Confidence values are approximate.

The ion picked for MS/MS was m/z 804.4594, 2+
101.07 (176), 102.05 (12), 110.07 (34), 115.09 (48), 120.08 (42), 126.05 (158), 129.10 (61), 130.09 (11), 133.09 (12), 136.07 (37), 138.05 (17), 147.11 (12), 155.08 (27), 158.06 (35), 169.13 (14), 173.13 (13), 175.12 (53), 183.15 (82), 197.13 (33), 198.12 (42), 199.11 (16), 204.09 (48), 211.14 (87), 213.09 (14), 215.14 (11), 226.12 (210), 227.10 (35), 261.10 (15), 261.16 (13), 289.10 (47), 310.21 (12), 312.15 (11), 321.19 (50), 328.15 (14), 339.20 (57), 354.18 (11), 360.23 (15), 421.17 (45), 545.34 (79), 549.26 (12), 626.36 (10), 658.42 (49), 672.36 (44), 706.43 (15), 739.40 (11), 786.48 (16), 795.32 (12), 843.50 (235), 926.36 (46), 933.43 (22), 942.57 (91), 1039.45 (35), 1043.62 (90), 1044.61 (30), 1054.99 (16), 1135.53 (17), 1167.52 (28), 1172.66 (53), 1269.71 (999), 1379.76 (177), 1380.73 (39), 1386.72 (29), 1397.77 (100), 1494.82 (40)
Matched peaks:
y1	175.12
y5	545.34
y6	658.42
y7	786.48
y8	843.50
y9	942.57
y10	1043.62
y11	1172.66
y12	1269.71
y13	1397.77
y14	1494.82
b2	211.14
b3	339.20
y12-H2O²⁺	626.36
y13-H2O	1379.76
y13-NH3	1380.73
y14-NH3²⁺	739.40
b3-H2O	321.19
a2	183.15
int. PQ-CO	198.12
int. PE-CO	199.11
int. PQ	226.12
int. PE	227.10
int. PET	328.15
immonium Q	101.07
immonium E	102.05
Candidate: LPQPETVGQLGTVLR
Posterior probability: 99%
Mods: none; Calculated monoisotopic mass: 1606.9043 Da; Matched intensity: 72%; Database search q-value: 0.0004; Source protein: Myeloperoxidase (MPO, P05164); Position in protein: 608-622; Species: Homo sapiens; Neutral mass: 1606.904 Da; Residues whose order the peaks leave open: G11-L14

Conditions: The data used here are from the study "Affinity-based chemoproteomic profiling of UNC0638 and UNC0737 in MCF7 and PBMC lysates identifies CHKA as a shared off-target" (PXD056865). The material is from Homo sapiens. Sample details: strain: peripheral blood mononuclear cells; material: whole cell lysate; extract: affinity pull-down on immobilised UNC0965 (biotinylated UNC0638). Proteins were digested with trypsin. What were the spectra measured on? Q Exactive. Fragments with a clear isotope pattern were recalculated as singly charged ions.